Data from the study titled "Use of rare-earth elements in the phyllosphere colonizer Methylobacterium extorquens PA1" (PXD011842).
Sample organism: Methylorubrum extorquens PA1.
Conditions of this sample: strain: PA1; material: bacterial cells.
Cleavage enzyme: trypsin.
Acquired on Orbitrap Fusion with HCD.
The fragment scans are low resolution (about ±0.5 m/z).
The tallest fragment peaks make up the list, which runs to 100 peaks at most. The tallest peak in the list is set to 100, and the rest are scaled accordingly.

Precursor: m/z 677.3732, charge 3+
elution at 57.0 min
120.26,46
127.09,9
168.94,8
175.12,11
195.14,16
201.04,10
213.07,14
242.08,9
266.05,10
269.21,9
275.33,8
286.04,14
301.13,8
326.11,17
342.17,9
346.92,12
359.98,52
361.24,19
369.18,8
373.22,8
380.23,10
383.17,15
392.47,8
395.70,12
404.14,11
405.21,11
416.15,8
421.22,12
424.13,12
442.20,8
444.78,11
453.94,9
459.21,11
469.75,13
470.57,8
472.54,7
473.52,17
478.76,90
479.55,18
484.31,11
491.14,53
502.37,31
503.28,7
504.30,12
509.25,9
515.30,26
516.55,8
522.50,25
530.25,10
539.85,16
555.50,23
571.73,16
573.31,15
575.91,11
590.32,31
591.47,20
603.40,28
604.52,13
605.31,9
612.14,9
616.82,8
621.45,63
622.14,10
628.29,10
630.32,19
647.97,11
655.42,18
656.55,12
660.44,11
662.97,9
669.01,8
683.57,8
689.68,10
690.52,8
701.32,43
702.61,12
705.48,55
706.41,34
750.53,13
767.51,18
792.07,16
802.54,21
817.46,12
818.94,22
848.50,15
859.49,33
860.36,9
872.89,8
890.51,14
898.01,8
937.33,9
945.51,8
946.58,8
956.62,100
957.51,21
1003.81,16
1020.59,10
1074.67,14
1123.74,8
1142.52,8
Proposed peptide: IHAVTVPVEGAPGTADVLQR
Assignment confidence: 99%
Modified residues: none
Calculated monoisotopic mass: 2029.0956 Da
Share of listed intensity explained: 42%
Bond coverage: 14 of 19
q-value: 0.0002
Protein match: AMP-binding protein (KEC54_18830, A0AAX3WAI3)
Position in protein: 444-463
Stretches of unproven order: I1-H2, A3-V4, E9-G10, T14-A15, L18-Q19
Peak annotations: 956.62: y9; 478.76: y9 2+; 621.45: b6; 705.48: y14 2+; 359.98: b7 2+; 701.32: y6 or b15 2+; 859.49: y8; 502.37: b10 2+; 603.40: b6-H2O; 515.30: y4; 522.50: b5; 957.51: y9 isotope; 802.54: y7; 630.32: y5; 1074.67: b11; 890.51: y18 2+; 604.52: b6-H2O isotope; 817.46: b8; 421.22: b4; 504.30: b5-H2O; 175.12: y1; 860.36: y8 isotope; 416.15: y3